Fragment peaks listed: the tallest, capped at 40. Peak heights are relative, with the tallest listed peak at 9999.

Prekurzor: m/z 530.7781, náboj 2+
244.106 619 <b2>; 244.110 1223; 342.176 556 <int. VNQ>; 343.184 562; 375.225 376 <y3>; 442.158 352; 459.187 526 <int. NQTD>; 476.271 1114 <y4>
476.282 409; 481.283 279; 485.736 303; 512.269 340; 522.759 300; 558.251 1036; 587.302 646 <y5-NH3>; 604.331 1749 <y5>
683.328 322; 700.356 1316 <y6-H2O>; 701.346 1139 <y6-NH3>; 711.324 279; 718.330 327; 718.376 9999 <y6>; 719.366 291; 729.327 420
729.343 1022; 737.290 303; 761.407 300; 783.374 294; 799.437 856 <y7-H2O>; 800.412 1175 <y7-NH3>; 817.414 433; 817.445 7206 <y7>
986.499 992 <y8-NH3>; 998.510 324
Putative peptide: GWVNQTDLK, confident, 99%
Mods: none
Mass error: +6.3 ppm
Neutral mass: 1059.542 Da
Residues the ladder does not order: G1-W2, D7-K9

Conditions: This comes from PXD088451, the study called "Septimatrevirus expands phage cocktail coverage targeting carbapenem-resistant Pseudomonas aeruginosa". Digest: trypsin. MS instrument: timsTOF HT.